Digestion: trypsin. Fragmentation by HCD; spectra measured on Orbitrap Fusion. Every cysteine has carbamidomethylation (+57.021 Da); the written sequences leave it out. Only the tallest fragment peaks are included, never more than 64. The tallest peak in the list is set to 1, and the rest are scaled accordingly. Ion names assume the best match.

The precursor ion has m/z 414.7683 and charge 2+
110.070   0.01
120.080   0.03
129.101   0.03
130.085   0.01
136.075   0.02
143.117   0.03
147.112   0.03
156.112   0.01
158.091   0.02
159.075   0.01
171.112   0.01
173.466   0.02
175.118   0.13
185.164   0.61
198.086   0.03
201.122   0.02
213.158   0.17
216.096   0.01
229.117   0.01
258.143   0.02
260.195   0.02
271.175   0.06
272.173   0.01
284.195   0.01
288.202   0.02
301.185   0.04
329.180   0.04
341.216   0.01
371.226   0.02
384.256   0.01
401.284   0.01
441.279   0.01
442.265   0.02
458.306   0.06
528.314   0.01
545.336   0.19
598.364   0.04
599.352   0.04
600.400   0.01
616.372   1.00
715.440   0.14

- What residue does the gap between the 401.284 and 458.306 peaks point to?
  Gap: 57.022 | Match: glycine (G) | Residue mass: 57.021

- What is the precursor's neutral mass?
  Take the m/z, subtract 1.00728, multiply what remains by 2, and you get 827.522 Da.

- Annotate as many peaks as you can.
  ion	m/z
y1 +R	175.12
y2 +L	288.20
y3 +L	401.28
y4 +G	458.31
y5 +S	545.34
y6 +A	616.37
y7 +V	715.44
b2 +LV	213.16
b3 +A	284.20
b4 +S	371.23
y1-NH3	158.09
y2-NH3	271.18
y3-NH3	384.26
y4-NH3	441.28
y5-NH3	528.31
y6-H2O	598.36
y6-NH3	599.35
a2	185.16
internal VA-CO	143.12
internal AS	159.08
internal VA	171.11
internal ASG-H2O	198.09
internal ASG	216.10
internal VAS	258.14
internal ASGL	329.18

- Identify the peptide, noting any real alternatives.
  LVASGLLR
Posterior probability: 0.99

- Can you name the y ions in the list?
  y1, y2, y3, y4, y5, y6 and y7.